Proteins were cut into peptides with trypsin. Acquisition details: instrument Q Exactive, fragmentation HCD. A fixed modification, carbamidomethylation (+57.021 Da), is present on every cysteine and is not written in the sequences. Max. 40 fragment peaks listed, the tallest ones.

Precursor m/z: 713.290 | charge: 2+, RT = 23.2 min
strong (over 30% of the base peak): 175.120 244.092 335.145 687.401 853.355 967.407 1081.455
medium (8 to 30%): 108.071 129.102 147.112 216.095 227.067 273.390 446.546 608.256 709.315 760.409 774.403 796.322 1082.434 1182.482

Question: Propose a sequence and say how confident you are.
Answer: NETNNGSTCICR (strong)

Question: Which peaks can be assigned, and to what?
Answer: 175.120 -> y1; 216.095 -> a2; 227.067 -> b2-NH3; 244.092 -> b2; 335.145 -> y2; 608.256 -> y4; 709.315 -> y5; 853.355 -> y7; 967.407 -> y8; 1081.455 -> y9; 1182.482 -> y10

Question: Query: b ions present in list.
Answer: b2.

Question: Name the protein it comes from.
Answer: Pre-mRNA-splicing factor BUD31 (BUD31, P25337), residues 112 to 123.

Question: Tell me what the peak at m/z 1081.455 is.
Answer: The ion observed at m/z 1081.455 is y9. It represents the last 9 residues (NNGSTCICR), charge 1+.

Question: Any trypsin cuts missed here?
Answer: Missed cleavages: none.